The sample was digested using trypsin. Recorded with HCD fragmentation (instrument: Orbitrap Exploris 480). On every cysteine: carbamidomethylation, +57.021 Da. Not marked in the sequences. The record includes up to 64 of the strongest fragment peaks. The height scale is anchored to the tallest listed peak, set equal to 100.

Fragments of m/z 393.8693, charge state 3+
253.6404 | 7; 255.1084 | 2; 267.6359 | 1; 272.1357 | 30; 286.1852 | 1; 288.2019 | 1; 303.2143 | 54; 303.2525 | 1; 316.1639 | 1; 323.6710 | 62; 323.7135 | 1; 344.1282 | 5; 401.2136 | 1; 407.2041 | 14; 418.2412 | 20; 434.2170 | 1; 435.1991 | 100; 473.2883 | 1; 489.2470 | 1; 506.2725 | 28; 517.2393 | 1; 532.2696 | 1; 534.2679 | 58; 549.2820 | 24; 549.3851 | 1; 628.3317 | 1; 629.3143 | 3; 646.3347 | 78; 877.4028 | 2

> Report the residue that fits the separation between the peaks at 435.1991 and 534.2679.
Delta = 99.0688; match: valine (V) (residue mass 99.0684).

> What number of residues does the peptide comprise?
The peptide is 9 residues long.

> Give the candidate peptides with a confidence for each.
1. RDYVPMDKR: 99%

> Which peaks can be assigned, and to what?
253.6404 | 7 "?"; 255.1084 | 2 "b2-17"; 267.6359 | 1 "b4^2+"; 272.1357 | 30 "b2"; 286.1852 | 1 "y2-17"; 288.2019 | 1 "?"; 303.2143 | 54 "y2"; 303.2525 | 1 "?"; 316.1639 | 1 "b5^2+"; 323.6710 | 62 "y5^2+"; 323.7135 | 1 "?"; 344.1282 | 5 "PMD internal"; 401.2136 | 1 "y3-17"; 407.2041 | 14 "a3"; 418.2412 | 20 "y3"; 434.2170 | 1 "?"; 435.1991 | 100 "b3"; 473.2883 | 1 "?"; 489.2470 | 1 "?"; 506.2725 | 28 "a4"; 517.2393 | 1 "b4-17"; 532.2696 | 1 "?"; 534.2679 | 58 "b4"; 549.2820 | 24 "y4"; 549.3851 | 1 "?"; 628.3317 | 1 "?"; 629.3143 | 3 "y5-17"; 646.3347 | 78 "y5"; 877.4028 | 2 "?"

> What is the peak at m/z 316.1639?
Peak at m/z 316.1639, assigned b5^2+: the first 5 residues (RDYVP), charge 2+.

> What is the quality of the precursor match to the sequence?
Error in ppm: -0.5 (calculated m/z 393.8695).

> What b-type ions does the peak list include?
b2, b3, b4 and b5.